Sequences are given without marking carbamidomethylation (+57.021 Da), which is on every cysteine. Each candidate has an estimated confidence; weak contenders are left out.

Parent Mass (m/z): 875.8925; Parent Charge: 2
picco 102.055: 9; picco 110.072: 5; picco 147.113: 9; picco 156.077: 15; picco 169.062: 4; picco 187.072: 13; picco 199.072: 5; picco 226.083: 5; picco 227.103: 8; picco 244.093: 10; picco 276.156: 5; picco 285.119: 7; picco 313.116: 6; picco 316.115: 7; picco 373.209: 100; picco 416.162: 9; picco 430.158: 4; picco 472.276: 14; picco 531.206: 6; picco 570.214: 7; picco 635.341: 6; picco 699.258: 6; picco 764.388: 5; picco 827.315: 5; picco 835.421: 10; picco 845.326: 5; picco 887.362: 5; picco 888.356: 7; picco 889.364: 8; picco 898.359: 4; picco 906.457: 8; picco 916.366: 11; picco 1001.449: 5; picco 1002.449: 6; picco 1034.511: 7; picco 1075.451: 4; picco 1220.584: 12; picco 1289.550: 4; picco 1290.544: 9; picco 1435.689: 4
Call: (ac)-SGEGGTGEQAAEYVPEK - 99%
Formula: C73H111N19O31
Explained intensity: 74%
Cleavages seen: 13 of 16
Protein: Cleavage stimulation factor subunit 3 (CSTF3, Q5F4A0)
Species: Gallus gallus
Stretches of unproven order: S1-G2, G7-E8
Fragment annotation: y3 at 373.209, y4 at 472.276, b2 at 187.072, y11 at 1220.584, b10 at 916.366, internal GEG at 244.093, y7 at 835.421, a1 at 102.055, y1 at 147.113, internal PE at 227.103, y8 at 906.457, b3 at 316.115, b7-H2O at 570.214, y9 at 1034.511, y5 at 635.341, b6 at 531.206, b8-H2O at 699.258, y6 at 764.388, y2 at 276.156, internal GEG-H2O at 226.083, b9 at 845.326, b9-H2O at 827.315, b10-H2O at 898.359, b2-H2O at 169.062, b5 at 430.158

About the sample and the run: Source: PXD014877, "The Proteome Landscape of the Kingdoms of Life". The sample: organism: Gallus gallus; fraction: high-pH fraction 7. Peptides were generated by digestion with trypsin. The instrument was Q Exactive, and the fragmentation method was HCD.